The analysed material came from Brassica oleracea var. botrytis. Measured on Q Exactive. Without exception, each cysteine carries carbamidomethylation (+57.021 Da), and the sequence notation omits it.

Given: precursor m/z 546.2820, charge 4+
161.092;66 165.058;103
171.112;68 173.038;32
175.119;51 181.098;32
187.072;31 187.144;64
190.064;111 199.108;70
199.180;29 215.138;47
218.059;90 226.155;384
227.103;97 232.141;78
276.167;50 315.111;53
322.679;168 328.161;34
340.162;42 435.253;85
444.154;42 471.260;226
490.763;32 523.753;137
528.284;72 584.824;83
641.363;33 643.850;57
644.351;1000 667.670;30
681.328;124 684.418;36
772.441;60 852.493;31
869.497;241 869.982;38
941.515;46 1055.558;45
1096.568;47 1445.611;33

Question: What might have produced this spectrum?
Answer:
  CGPEGGNKTLLGEPKPPQFR | 0.99

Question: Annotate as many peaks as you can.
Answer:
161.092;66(?) 165.058;103(?)
171.112;68(int. LG) 173.038;32(?)
175.119;51(y1+) 181.098;32(?)
187.072;31(int. EG) 187.144;64(int. TL-CO)
190.064;111(a2+) 199.108;70(int. PE-CO)
199.180;29(?) 215.138;47(int. TL)
218.059;90(b2+) 226.155;384(int. PK)
227.103;97(int. PE) 232.141;78(?)
276.167;50(?) 315.111;53(b3+)
322.679;168(y5++) 328.161;34(?)
340.162;42(?) 435.253;85(y7++)
444.154;42(b4+) 471.260;226(?)
490.763;32(y8-H2O++) 523.753;137(?)
528.284;72(y9++) 584.824;83(y10++)
641.363;33(y11++) 643.850;57(?)
644.351;1000(y5+) 667.670;30(?)
681.328;124(?) 684.418;36(?)
772.441;60(y6+) 852.493;31(?)
869.497;241(y7+) 869.982;38(y16++)
941.515;46(?) 1055.558;45(y9+)
1096.568;47(?) 1445.611;33(?)

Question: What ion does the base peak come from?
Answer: The peak at m/z 644.351 comes from y5+, that is, the last 5 residues (PPQFR), charge 1+.